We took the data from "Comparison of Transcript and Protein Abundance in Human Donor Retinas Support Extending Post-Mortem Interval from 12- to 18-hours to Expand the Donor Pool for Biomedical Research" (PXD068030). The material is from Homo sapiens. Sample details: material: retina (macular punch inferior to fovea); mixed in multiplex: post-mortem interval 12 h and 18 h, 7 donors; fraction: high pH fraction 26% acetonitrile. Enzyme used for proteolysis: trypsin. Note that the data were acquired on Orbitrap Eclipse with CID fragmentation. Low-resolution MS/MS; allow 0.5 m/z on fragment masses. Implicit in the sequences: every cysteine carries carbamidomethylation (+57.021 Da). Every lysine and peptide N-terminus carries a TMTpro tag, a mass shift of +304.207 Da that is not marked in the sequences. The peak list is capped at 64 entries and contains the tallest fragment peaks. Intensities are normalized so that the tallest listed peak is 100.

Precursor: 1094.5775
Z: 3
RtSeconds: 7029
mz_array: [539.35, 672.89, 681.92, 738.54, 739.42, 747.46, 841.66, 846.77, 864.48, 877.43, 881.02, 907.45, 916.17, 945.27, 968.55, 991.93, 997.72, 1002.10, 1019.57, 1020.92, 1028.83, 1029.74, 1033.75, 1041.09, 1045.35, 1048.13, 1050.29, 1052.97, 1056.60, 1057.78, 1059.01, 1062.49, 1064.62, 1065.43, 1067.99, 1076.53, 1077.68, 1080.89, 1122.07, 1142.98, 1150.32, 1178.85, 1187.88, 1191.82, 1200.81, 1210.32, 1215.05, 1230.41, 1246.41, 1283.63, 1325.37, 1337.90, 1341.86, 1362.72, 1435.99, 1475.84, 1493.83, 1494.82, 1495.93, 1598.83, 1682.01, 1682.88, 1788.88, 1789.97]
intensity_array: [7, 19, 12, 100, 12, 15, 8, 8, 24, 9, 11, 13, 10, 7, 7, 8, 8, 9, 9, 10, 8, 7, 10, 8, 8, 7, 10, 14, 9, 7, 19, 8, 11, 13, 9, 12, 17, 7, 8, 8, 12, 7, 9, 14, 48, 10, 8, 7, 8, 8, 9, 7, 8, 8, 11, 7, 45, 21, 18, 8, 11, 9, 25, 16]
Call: VLTDSGSLDSTIPGIENTITVTTEQLTTA
Est. probability: 60%
Alternatives: another sequence or form 40%
Measured neutral mass: 3280.711 Da
Fragment matches: 539.35 b8(2+), 738.54 b12-H2O(2+), 747.46 b12(2+), 864.48 y8, 877.43 b6, 881.02 b15(2+), 1052.97 b18(2+), 1064.62 y10, 1077.68 b8, 1200.81 b21-H2O(2+), 1362.72 b11-H2O, 1475.84 b12-H2O, 1493.83 b12, 1494.82 b12 iso1, 1788.88 y17, 1789.97 y17 iso1